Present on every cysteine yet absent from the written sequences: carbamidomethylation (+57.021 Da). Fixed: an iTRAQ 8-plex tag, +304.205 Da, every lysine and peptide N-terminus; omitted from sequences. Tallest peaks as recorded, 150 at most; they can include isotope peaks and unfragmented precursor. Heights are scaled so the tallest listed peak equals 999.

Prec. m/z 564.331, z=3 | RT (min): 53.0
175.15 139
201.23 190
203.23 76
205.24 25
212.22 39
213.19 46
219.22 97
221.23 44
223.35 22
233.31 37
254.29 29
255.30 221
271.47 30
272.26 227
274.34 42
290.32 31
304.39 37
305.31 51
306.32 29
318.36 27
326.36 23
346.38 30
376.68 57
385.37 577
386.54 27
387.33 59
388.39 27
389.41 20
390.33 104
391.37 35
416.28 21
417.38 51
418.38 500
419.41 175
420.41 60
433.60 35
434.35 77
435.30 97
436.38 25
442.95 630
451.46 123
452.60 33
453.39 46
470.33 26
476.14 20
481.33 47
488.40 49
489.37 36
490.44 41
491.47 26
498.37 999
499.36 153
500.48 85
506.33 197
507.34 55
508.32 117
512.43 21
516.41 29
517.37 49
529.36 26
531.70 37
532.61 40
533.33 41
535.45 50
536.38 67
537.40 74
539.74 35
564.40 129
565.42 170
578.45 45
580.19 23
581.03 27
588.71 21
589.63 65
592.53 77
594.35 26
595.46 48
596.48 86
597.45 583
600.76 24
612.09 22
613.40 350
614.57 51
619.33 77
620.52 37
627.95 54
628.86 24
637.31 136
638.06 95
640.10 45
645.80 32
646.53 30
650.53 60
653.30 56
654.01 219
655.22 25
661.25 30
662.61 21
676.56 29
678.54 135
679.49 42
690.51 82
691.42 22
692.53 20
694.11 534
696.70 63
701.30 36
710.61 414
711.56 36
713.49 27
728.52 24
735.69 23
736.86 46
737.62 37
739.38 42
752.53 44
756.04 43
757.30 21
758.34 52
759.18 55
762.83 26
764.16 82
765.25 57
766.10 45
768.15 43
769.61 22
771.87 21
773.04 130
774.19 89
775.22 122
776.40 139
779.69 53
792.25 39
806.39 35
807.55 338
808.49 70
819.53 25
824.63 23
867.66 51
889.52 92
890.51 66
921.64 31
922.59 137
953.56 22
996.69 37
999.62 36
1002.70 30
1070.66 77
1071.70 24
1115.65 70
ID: LFLEDRDLLPR
Estimated confidence: secure, 99%
Other candidates: none in contention
Mods: only the fixed ones; Chemical formula: C70[13C]7H127N20[15N]O21; Matched intensity: 48%; Order not fixed by the main ion series: F2-L3
Peak identities: 175.15 [y1+] | 255.30 [y2-NH3+] | 272.26 [y2+] | 385.37 [y3+ or y6++] | 390.33 [a1+] | 418.38 [b1+] | 419.41 [b1+ M+1] | 442.95 [y7++] | 498.37 [y4+] | 499.36 [y4+ M+1] | 537.40 [a2+] | 597.45 [b7++] | 613.40 [y5+] | 614.57 [y5+ M+1] | 637.31 [y10++] | 650.53 [a3+] | 654.01 [b8++] | 678.54 [b3+] | 679.49 [b3+ M+1] | 710.61 [b9++] | 769.61 [y6+] | 807.55 [b4+] | 808.49 [b4+ M+1] | 922.59 [b5+]

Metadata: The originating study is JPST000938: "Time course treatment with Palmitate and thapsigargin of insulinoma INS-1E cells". The biological source of the sample is Rattus rattus. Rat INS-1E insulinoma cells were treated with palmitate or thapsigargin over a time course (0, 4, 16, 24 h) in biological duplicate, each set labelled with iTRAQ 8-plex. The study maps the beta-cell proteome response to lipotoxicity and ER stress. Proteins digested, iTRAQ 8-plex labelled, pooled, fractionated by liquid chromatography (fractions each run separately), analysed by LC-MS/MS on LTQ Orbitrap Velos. The sample: material: INS-1E insulinoma cells; strain: INS-1E. Digestion enzyme: trypsin. Acquisition: CID on LTQ Orbitrap Velos. The fragment scans are low resolution (about ±0.5 m/z).